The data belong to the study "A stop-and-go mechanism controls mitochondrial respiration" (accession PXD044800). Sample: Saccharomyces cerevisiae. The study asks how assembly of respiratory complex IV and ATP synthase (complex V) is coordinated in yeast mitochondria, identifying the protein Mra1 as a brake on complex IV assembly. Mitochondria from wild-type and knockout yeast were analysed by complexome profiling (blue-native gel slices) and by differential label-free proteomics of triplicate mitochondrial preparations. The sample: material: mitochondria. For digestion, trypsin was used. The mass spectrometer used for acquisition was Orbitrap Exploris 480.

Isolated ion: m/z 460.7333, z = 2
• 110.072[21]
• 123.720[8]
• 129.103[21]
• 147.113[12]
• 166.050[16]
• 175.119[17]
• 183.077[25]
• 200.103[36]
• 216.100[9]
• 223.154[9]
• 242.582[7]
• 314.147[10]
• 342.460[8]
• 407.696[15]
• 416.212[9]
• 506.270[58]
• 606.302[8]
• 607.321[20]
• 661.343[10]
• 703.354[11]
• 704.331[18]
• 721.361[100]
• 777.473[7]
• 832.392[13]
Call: AQNTPSFR, 99%
Modified residues: none
Elemental formula: C39H61N13O13
Calculated mass: 919.4512 Da
Backbone bonds with an ion: 4 of 7
Protein match: Protein SOV1, mitochondrial (SOV1, Q04748)
Location: 604-611
Taxon: Saccharomyces cerevisiae
Order not fixed by the main ion series: A1-Q2, P5-F7
Annotation: y1 at 175.119, b2-NH3 at 183.077, b2 at 200.103, internal NT at 216.100, b3 at 314.147, y7-H2O²⁺ at 416.212, y4 at 506.270, y5 at 607.321, y6-H2O at 703.354, y6-NH3 at 704.331, y6 at 721.361, y7-NH3 at 832.392